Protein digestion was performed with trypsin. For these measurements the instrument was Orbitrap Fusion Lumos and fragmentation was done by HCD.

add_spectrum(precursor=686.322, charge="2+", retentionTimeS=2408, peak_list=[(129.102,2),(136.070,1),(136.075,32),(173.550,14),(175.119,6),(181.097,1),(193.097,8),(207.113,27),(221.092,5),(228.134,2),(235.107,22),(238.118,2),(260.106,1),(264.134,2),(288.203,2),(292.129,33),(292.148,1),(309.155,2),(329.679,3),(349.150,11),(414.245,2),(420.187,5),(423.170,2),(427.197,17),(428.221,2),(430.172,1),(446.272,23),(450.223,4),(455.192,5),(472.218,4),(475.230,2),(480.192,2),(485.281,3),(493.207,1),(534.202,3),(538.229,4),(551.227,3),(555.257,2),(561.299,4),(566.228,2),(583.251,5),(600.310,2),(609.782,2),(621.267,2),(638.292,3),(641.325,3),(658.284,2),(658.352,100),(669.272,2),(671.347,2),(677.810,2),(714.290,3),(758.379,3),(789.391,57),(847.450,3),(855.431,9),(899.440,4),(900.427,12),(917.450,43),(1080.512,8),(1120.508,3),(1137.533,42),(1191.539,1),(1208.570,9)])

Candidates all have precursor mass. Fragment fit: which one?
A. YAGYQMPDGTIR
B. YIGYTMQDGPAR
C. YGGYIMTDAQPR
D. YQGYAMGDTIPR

Result: A, YAGYQMPDGTIR. The matched b and y ions number 16 for A, 2 for B, 3 for C and 10 for D.

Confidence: almost certain
Labelled peaks:
y1	175.119
y2	288.203
y4	446.272
y5	561.299
y6	658.352
y6^2	329.679
y7	789.391
y8	917.450
y9	1080.512
y10	1137.533
y11	1208.570
b2	235.107
b3	292.129
b4	455.192
b5	583.251
b6	714.290
y6-17	641.325
y8-18	899.440
y8-17	900.427
y8-18^2	450.223
y10-17	1120.508
y11-17	1191.539
b5-17	566.228
a2	207.113
a3	264.134
a4	427.197
a5	555.257
precursor-17^2	677.810
internal GY-28	193.097
internal GY	221.092
internal QM	260.106
internal GYQ	349.150
internal AGYQ	420.187
internal YQM	423.170
internal GYQM	480.192
immonium Y	136.075